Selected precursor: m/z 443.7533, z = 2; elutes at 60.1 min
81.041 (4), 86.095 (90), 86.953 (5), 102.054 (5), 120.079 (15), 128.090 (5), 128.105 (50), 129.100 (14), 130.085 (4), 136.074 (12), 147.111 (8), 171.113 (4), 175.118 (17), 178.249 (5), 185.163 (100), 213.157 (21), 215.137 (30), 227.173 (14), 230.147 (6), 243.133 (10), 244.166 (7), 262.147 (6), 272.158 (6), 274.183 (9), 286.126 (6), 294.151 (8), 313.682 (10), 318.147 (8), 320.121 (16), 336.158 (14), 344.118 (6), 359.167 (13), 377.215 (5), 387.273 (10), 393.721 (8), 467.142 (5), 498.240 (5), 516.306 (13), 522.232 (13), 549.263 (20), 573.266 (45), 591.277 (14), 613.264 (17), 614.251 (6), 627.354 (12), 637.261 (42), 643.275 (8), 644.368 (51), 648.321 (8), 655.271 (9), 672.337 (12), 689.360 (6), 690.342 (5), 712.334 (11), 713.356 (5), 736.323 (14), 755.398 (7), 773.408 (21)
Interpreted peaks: y1 175.118, y2 274.183, y3 387.273, y4 516.306, y5 644.368, y6 773.408, b2 243.133, y5-H2O 2+ 313.682, y6-H2O 755.398, a2 215.137, imm(L/I) 86.095, imm(E) 102.054
Top hit: LEQELVR
Estimated confidence: confident, 99%
PTMs: none
Elemental formula: C38H67N11O13
Monoisotopic mass: 885.4920 Da
Mass error: +0.1 ppm
Explained intensity: 30%
Backbone bonds with an ion: 6 of 6

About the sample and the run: Sample details: organism: Saccharomyces cerevisiae. Proteolytic enzyme: trypsin. Note that fragmentation was by HCD.